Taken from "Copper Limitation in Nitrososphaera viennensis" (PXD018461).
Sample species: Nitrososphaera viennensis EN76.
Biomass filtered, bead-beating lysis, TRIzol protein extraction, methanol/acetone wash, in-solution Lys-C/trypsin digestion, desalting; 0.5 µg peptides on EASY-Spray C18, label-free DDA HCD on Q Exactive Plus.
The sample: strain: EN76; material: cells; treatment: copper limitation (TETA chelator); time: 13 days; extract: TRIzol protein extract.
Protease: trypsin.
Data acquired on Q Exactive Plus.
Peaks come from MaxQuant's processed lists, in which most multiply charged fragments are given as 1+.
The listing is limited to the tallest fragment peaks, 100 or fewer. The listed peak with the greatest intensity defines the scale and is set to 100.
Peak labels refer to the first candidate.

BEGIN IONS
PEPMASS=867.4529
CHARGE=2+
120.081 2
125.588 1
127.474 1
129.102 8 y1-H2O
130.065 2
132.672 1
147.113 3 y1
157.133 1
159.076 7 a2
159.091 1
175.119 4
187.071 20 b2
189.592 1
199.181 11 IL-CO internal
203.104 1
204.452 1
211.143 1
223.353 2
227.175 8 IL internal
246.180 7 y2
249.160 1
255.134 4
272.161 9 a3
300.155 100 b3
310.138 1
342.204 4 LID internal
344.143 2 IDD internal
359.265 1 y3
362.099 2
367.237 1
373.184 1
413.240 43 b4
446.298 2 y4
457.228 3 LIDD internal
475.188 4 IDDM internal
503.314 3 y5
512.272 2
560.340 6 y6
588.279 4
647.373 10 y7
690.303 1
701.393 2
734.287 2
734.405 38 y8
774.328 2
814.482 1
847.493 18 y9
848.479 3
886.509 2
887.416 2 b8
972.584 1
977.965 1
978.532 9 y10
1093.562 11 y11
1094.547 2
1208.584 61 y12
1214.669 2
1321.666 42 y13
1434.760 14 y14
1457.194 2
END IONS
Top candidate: DAILIDDMISSGGSIVK
Certainty: 99%
Explained intensity: 89% | Bond coverage: 15 of 16 | From protein: ribose-phosphate diphosphokinase (prs, A0A060HKY2) | Protein's organism: Nitrososphaera viennensis